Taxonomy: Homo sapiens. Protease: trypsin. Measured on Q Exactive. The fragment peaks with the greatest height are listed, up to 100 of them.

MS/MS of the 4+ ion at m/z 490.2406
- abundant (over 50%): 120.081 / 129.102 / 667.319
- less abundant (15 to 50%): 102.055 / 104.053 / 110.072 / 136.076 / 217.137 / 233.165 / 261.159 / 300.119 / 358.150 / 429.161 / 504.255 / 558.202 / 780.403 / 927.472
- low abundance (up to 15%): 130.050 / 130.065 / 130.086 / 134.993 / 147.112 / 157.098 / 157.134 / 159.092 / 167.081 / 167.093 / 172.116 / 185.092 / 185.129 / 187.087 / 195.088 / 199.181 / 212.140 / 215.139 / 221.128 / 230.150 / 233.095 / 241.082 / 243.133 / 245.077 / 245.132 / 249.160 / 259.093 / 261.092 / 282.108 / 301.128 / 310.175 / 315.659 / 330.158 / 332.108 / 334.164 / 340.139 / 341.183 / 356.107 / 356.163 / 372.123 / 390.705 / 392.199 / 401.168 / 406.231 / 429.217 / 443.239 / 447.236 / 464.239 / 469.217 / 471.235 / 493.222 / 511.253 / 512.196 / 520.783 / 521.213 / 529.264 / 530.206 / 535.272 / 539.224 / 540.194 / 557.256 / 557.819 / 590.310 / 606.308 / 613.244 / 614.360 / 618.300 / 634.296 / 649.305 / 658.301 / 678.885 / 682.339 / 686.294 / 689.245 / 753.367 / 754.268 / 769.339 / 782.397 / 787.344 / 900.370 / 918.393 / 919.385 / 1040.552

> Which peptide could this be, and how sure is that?
TKPSDEEMLFIYGHYK
Match probability: 0.99

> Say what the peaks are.
m/z 102.06: immonium E
m/z 104.05: immonium M
m/z 110.07: immonium H
m/z 120.08: immonium F
m/z 129.10: y1-H2O
m/z 130.09: y1-NH3
m/z 136.08: immonium Y
m/z 147.11: y1
m/z 157.10: internal PS-CO
m/z 167.08: internal PS-H2O
m/z 167.09: internal GH-CO
m/z 185.09: internal PS
m/z 195.09: internal GH
m/z 212.14: b2-H2O
m/z 217.14: internal ML-CO
m/z 230.15: b2
m/z 233.10: internal EM-CO
m/z 233.17: internal LF-CO
m/z 241.08: internal EE-H2O
m/z 245.08: internal DE
m/z 245.13: internal ML
m/z 259.09: internal EE
m/z 261.09: internal EM
m/z 261.16: internal LF
m/z 282.11: internal PSD-H2O
m/z 300.12: internal PSD
m/z 301.13: internal HY
m/z 310.18: y2
m/z 332.11: internal SDE
m/z 334.16: y5 2+
m/z 358.15: internal YGH
m/z 390.71: y6 2+
m/z 392.20: internal MLF
m/z 429.16: internal PSDE
m/z 447.24: y3
m/z 464.24: y7 2+
m/z 471.24: internal IYGH
m/z 504.26: y4
m/z 511.25: b5-H2O
m/z 520.78: y8 2+
m/z 521.21: internal YGHY
m/z 529.26: b5
m/z 558.20: internal PSDEE
m/z 658.30: b6
m/z 667.32: y5
m/z 689.25: internal PSDEEM
m/z 769.34: b7-H2O
m/z 780.40: y6
m/z 787.34: b7
m/z 900.37: b8-H2O
m/z 918.39: b8
m/z 927.47: y7
m/z 1040.55: y8